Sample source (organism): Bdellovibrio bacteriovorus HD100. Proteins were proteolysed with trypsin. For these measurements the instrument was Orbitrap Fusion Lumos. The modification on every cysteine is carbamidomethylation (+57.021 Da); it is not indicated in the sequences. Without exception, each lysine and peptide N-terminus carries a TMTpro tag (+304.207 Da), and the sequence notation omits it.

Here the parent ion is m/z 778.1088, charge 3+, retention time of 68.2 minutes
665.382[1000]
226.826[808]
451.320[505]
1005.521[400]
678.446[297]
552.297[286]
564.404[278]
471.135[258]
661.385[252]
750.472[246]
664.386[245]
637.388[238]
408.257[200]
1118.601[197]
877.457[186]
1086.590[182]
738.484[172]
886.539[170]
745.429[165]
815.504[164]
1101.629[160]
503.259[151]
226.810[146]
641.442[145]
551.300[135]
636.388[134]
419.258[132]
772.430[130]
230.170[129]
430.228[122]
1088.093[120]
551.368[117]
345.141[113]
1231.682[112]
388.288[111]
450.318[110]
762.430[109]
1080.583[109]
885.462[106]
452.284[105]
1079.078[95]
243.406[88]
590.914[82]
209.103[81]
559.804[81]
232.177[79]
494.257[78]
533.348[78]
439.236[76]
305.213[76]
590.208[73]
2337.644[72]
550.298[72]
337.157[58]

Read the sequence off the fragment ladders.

Converting the precursor at m/z 778.1088 (3+) to neutral mass gives 2331.305 Da.

y-ion ladder, read starting at the C-terminus, from H2O plus a proton (19.018):
y1 451.320: +432.302 = K(+304.21)
y2 564.404: +113.084 = L/I
y3 678.446: +114.042 = N
y4 815.504: +137.058 = H
y5 886.539: +71.035 = A
y7 1101.629: +215.090 = a gap (could be N + T, or Q + S, in either order)
Spacing between the final y ion and MH+: 1230.68 = residues not identified by this step

Series: b; read from: N-terminus; start: a proton (1.007):
b1 419.258: +418.251 = N with the terminal +304.21
b3 661.385: +242.127 = a gap (could be E + L/I, in either order)
b4 762.430: +101.045 = T
b5 877.457: +115.027 = D
b6 1005.521: +128.064 = Q
b7 1118.601: +113.080 = L/I
b8 1231.682: +113.081 = L/I

Combined: N<gap 242.127>TDQLL<gap 215.090>AHNLK. These steps give only the mass of each gap. Read L as L or I.

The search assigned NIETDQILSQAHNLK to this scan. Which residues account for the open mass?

242.127 = IE (calculated 242.127)
215.090 = SQ (calculated 215.091)
Peptide mass: 2331.304 Da (calculated).

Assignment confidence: 99%
Peak labels:
  305.213 whole tag
  345.141 int(TDQ)
  408.257 y4++
  419.258 b1
  451.320 y1
  564.404 y2
  661.385 b3
  678.446 y3
  762.430 b4
  772.430 prec-NH3+++
  815.504 y4
  877.457 b5
  886.539 y5
  1005.521 b6
  1101.629 y7
  1118.601 b7
  1231.682 b8